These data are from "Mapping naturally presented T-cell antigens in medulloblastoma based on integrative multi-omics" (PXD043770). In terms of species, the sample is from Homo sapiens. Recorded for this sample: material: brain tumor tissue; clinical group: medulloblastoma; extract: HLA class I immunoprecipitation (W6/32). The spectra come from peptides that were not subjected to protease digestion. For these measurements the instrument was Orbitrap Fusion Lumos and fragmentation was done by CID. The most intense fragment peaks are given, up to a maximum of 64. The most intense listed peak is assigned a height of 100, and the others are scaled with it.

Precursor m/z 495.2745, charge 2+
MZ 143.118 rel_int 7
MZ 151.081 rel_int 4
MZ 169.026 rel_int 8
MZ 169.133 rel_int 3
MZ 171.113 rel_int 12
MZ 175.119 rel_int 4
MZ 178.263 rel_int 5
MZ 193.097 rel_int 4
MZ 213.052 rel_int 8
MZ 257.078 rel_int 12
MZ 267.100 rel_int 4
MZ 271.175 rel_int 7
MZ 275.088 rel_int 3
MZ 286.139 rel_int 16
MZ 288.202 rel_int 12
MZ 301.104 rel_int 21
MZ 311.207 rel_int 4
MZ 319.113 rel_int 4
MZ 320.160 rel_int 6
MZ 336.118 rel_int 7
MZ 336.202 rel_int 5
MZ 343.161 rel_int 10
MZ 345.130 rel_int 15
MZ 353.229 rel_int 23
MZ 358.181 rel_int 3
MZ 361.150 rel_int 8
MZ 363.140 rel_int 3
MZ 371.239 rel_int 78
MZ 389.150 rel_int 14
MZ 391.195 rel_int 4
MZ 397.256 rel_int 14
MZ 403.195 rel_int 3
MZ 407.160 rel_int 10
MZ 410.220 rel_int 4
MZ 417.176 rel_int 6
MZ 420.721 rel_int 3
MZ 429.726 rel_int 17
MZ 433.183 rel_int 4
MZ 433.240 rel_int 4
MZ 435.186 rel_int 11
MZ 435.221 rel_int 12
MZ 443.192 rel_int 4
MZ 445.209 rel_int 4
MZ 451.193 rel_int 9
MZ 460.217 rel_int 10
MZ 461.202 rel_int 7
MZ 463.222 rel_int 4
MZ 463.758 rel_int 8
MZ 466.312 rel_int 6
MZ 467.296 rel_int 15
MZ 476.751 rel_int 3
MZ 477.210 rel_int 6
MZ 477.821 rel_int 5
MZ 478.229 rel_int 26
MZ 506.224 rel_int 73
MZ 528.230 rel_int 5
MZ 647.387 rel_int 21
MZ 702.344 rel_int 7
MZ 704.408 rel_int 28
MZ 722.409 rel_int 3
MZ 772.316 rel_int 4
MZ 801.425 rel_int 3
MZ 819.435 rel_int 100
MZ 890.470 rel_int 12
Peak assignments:
288.20,y2 +RL
647.39,y5 +YPV
704.41,y6 +G
819.44,y7 +D
410.22,y7^2
890.47,y8 +A
171.11,b2 +VA
286.14,b3 +D
343.16,b4 +G
506.22,b5 +Y
702.34,b7 +PV
429.73,b8^2 +R
271.18,y2-NH3
466.31,y4-H2O
467.30,y4-NH3
801.43,y7-H2O
420.72,b8-H2O^2
143.12,a2
478.23,a5
336.12,int DGY
353.23,int PVR
Candidate sequences: {"VADGYPVRL": "secure, 99%"}
Chemical formula: C45H72N12O13
Calculated mass: 988.5342 Da
Precursor error: +0.3 ppm
Share of listed intensity explained: 54%
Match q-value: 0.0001
Protein match: Palladin (PALLD, Q8WX93)
Position in protein: 1245-1253
Species: Homo sapiens
Neutral mass: 988.534 Da
Residues whose order the peaks leave open: P6-V7